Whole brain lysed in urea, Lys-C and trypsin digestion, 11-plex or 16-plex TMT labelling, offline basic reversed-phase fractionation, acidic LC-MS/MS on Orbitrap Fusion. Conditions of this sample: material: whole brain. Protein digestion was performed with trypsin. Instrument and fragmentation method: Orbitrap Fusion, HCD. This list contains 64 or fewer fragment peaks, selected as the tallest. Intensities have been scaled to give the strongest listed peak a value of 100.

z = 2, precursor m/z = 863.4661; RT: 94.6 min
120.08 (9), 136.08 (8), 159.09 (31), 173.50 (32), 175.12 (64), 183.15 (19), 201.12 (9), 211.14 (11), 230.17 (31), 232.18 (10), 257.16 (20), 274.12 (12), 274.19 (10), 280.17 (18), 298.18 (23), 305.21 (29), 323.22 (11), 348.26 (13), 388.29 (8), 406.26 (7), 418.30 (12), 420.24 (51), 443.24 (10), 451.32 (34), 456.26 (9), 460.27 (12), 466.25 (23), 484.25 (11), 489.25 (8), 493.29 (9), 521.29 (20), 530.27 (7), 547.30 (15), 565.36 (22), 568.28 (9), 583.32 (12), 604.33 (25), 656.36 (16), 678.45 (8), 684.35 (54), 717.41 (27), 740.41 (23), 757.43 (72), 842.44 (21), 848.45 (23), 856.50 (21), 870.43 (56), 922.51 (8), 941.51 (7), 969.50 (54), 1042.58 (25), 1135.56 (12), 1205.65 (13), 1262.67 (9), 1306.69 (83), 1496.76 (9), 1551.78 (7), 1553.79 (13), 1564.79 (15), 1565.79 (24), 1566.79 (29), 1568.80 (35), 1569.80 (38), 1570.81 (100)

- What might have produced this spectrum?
  (+304.21)-DTYWVPISWVR (confidence 0.99)

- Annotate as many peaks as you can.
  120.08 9 n/a
136.08 8 Imm-Y
159.09 31 Imm-W
173.50 32 n/a
175.12 64 y1
183.15 19 internal PI-CO
201.12 9 internal IS
211.14 11 internal PI
230.17 31 n/a
232.18 10 n/a
257.16 20 y2-NH3
274.12 12 internal SW
274.19 10 y2
280.17 18 internal PIS-H2O
298.18 23 internal PIS
305.21 29 cleaved tag
323.22 11 n/a
348.26 13 n/a
388.29 8 n/a
406.26 7 n/a
418.30 12 n/a
420.24 51 b1
443.24 10 y3-NH3
451.32 34 n/a
456.26 9 n/a
460.27 12 y3
466.25 23 n/a
484.25 11 internal PISW
489.25 8 n/a
493.29 9 a2
521.29 20 b2
530.27 7 y4-NH3
547.30 15 y4
565.36 22 n/a
568.28 9 n/a
583.32 12 internal PISWV
604.33 25 n/a
656.36 16 a3
678.45 8 n/a
684.35 54 b3
717.41 27 n/a
740.41 23 y6-NH3
757.43 72 y6
842.44 21 a4
848.45 23 n/a
856.50 21 y7
870.43 56 b4
922.51 8 n/a
941.51 7 a5
969.50 54 b5
1042.58 25 y8
1135.56 12 n/a
1205.65 13 y9
1262.67 9 n/a
1306.69 83 y10
1496.76 9 n/a
1551.78 7 n/a
1553.79 13 n/a
1564.79 15 n/a
1565.79 24 n/a
1566.79 29 n/a
1568.80 35 n/a
1569.80 38 n/a
1570.81 100 n/a